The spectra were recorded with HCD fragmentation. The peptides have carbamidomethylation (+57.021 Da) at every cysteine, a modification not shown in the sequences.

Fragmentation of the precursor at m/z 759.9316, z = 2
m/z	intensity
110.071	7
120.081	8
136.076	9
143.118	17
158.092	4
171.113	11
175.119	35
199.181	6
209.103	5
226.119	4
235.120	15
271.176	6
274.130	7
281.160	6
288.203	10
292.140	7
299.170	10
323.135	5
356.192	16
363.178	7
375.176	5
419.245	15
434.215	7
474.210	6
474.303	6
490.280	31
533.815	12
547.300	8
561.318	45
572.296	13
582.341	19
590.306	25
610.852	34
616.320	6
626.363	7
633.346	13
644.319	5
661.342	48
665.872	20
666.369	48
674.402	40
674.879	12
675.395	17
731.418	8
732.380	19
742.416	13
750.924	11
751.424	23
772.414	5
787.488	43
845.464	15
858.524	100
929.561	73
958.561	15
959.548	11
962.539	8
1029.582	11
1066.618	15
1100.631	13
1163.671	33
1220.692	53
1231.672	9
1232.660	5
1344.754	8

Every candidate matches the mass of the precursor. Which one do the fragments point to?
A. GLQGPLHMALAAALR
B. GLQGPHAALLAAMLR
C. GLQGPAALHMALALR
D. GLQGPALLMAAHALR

Option B.

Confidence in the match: confident
Ion assignments: 858.524 = y8, 929.561 = y9, 1220.692 = y12, 666.369 = y13-NH3 2+, 661.342 = b7, 561.318 = y5, 787.488 = y7, 674.402 = y6, 175.119 = y1, 610.852 = y12 2+, 1163.671 = y11, 490.280 = y4, 590.306 = b6, 751.424 = parent-NH3 2+, 582.341 = y11 2+, 732.380 = b8, 143.118 = a2, 356.192 = b4, 1066.618 = y10, 235.120 = int PH, 845.464 = b9, 419.245 = y3, 633.346 = a7, 572.296 = b6-H2O, 1100.631 = b12, 533.815 = y10 2+, 674.879 = y13 2+, 1029.582 = b11, 750.924 = parent-H2O 2+, 171.113 = b2, 299.170 = b3, 288.203 = y2, 1231.672 = b13, 1344.754 = b14, 731.418 = y14 2+, 110.071 = imm(H), 363.178 = int GPHA, 292.140 = int GPH, 271.176 = a3, 281.160 = b3-H2O, 209.103 = int HA, 644.319 = b7-NH3, 158.092 = y1-NH3